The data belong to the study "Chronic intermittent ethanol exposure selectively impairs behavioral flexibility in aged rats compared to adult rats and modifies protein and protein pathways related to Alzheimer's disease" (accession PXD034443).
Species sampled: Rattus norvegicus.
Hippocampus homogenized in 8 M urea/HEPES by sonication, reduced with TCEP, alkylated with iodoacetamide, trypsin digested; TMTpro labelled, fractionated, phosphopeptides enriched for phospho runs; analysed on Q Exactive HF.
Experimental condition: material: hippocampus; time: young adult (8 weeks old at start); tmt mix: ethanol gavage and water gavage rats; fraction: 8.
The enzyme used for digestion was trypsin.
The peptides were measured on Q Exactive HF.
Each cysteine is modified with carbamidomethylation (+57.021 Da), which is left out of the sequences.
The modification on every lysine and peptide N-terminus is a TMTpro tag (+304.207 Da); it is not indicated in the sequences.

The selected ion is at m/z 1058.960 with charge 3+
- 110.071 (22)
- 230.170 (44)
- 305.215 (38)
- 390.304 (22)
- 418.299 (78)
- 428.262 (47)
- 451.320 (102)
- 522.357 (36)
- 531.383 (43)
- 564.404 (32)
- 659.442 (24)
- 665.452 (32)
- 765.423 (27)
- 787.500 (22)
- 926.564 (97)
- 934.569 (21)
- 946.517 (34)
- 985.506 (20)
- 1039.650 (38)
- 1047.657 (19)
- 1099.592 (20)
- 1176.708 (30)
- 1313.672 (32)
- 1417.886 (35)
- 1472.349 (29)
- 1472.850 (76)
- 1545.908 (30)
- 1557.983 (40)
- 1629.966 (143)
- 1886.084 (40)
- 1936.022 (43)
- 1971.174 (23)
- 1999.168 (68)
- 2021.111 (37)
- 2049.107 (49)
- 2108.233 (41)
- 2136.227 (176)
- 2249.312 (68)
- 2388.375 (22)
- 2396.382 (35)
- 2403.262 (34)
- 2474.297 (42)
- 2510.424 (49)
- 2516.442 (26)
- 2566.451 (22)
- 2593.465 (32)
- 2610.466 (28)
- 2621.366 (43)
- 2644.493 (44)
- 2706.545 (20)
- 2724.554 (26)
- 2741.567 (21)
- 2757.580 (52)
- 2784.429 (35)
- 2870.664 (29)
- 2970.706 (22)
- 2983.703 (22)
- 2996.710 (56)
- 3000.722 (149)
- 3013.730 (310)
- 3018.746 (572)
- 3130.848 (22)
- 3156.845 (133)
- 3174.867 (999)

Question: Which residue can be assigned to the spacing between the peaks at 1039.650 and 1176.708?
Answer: Measured gap 137.058 versus residue mass 137.059: a match to histidine (H).

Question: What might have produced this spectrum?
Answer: LIQQFLTLRPDQQLHIFNTLK
Posterior probability: 99%

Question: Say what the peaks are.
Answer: 451.320 = y1 | 564.404 = y2 | 665.452 = y3 | 926.564 = y5 | 1039.650 = y6 | 1176.708 = y7 | 1545.908 = y10 | 2388.375 = y17 | 2516.442 = y18 | 2644.493 = y19 | 2757.580 = y20 | 418.299 = b1 | 531.383 = b2 | 659.442 = b3 | 787.500 = b4 | 934.569 = b5 | 1047.657 = b6 | 1417.886 = b9 | 1629.966 = b11 | 1886.084 = b13 | 1999.168 = b14 | 2136.227 = b15 | 2249.312 = b16 | 2396.382 = b17 | 2510.424 = b18 | 2724.554 = b20 | 2593.465 = b19-H2O | 2706.545 = b20-H2O | 390.304 = a1 | 1971.174 = a14 | 2108.233 = a15 | 3174.867 = prec | 110.071 = imm H | 305.215 = cleaved tag

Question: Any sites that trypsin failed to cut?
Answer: No.

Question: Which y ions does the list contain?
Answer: y1, y2, y3, y5, y6, y7, y10, y17, y18, y19 and y20.